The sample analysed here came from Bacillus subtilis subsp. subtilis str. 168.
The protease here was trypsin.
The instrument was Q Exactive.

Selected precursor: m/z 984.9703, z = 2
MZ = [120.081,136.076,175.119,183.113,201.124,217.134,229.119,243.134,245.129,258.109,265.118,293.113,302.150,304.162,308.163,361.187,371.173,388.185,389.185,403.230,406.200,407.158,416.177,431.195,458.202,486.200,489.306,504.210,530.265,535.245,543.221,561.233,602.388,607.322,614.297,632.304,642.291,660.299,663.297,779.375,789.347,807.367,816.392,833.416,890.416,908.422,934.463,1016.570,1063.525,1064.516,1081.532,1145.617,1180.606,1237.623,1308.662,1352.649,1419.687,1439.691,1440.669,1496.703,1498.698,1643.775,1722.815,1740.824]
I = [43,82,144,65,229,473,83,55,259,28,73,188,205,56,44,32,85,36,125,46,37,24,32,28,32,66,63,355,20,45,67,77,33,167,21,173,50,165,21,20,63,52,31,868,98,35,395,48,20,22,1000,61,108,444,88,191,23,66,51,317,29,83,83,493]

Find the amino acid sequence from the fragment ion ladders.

Charge 2+ and m/z 984.9703 put the neutral mass of the precursor at 1967.926 Da.

From the C-terminus, the y series, with water plus one proton (19.018) as its origin:
y1 175.119: +156.101 = R
y2 304.162: +129.043 = E
y3 403.230: +99.068 = V
y5 607.322: +204.092 = a gap, perhaps F + G
y7 833.416: +226.094 = a gap, perhaps E + P
y8 934.463: +101.047 = T
y9 1081.532: +147.069 = F
y10 1180.606: +99.074 = V
y11 1237.623: +57.017 = G
y12 1352.649: +115.026 = D
y13 1439.691: +87.042 = S
y14 1496.703: +57.012 = G
y15 1643.775: +147.072 = F
y16 1740.824: +97.049 = P
The gap from the last y ion to the whole peptide (MH+) is 228.11, which corresponds to a gap, perhaps D + L/I, or E + V, or M + P

The b series is read from the N-terminus and starts from a proton (1.007):
b2 229.119: +228.112 = a gap, perhaps D + L/I, or E + V, or M + P
b? 530.265: +301.146 = a stretch that the mass alone does not identify
b? 789.347: +259.082 = a gap, perhaps M + Q

Putting the steps together: [228.112 Da]PFGSDGVFT[226.094 Da][204.092 Da]VER. This is not a full sequence.

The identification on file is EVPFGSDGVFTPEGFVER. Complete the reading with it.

228.112: EV, 228.111 by calculation
226.094: PE, 226.095 by calculation
204.092: GF, 204.090 by calculation
Peptide mass: 1967.927 Da (calculated).

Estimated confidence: confident, 99%
Labelled peaks: 120.081 imm. F, 175.119 y1, 201.124 a2, 217.134 int(PF-CO), 229.119 b2, 245.129 int(PF), 302.150 int(PFG), 304.162 y2, 308.163 b3-H2O, 389.185 int(PFGS), 403.230 y3, 407.158 int(FGSD), 431.195 int(PEGF), 504.210 int(PFGSD), 530.265 b5, 561.233 int(PFGSDG), 607.322 y5, 789.347 b8, 816.392 y7-NH3, 833.416 y7, 934.463 y8, 1063.525 y9-H2O, 1064.516 y9-NH3, 1081.532 y9, 1180.606 y10, 1237.623 y11, 1352.649 y12, 1439.691 y13, 1496.703 y14, 1643.775 y15, 1722.815 y16-H2O, 1740.824 y16